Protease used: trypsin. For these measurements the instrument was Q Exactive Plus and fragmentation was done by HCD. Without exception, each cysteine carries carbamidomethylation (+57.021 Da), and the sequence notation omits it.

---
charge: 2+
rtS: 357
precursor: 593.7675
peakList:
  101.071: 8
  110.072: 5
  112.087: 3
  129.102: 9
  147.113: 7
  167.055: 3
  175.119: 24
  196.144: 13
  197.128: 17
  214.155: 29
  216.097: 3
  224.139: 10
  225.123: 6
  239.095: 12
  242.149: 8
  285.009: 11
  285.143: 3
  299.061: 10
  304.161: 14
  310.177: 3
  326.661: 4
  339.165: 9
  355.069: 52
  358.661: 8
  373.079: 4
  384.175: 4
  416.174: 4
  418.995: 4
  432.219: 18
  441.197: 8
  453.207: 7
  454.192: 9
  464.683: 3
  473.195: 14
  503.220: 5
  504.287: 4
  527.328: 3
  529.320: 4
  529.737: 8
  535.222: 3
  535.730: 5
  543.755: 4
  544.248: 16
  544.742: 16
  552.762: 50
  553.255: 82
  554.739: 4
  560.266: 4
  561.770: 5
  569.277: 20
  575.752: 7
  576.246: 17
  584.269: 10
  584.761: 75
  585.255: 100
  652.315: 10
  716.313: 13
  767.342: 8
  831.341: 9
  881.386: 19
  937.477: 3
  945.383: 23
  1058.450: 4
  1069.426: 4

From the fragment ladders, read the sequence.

Precursor record: m/z 593.7675 | charge 2+ | neutral mass 1185.520 Da.

Reading the y ions from the C-terminus, with water plus a proton (19.018) as the start:
y1 175.119: +156.101 = R
y2 304.161: +129.042 = E
y3 432.219: +128.058 = Q
y4 569.277: +137.058 = H
y5 716.313: +147.036 = M(+15.99)
y6 831.341: +115.028 = D
y7 945.383: +114.042 = N
Final y -> MH+: 241.14 = perhaps L/I + Q (order unknown)

Putting the steps together: [gap 241.14]NDM(ox)HQER. This is not a full sequence.

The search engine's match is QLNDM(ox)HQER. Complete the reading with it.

241.14 Da is QL, whose residues add up to 241.143.
Calculated mass 1185.520 Da; observed 1185.520 Da.

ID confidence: confident
Assigned peaks:
175.119 → y1
304.161 → y2
432.219 → y3
569.277 → y4
285.143 → y4^2
716.313 → y5
358.661 → y5^2
831.341 → y6
416.174 → y6^2
945.383 → y7
473.195 → y7^2
529.737 → y8^2
242.149 → b2
652.315 → y5-CH4SO
326.661 → y5-CH4SO^2
767.342 → y6-CH4SO
384.175 → y6-CH4SO^2
881.386 → y7-CH4SO
441.197 → y7-CH4SO^2
464.683 → y7-NH3^2
224.139 → b2-H2O
225.123 → b2-NH3
339.165 → b3-NH3
453.207 → b4-H2O
454.192 → b4-NH3
101.071 → a1
214.155 → a2
561.770 → parent-CH4SO^2
584.761 → parent-H2O^2
585.255 → parent-NH3^2
110.072 → imm(H)
112.087 → imm(R-NH3)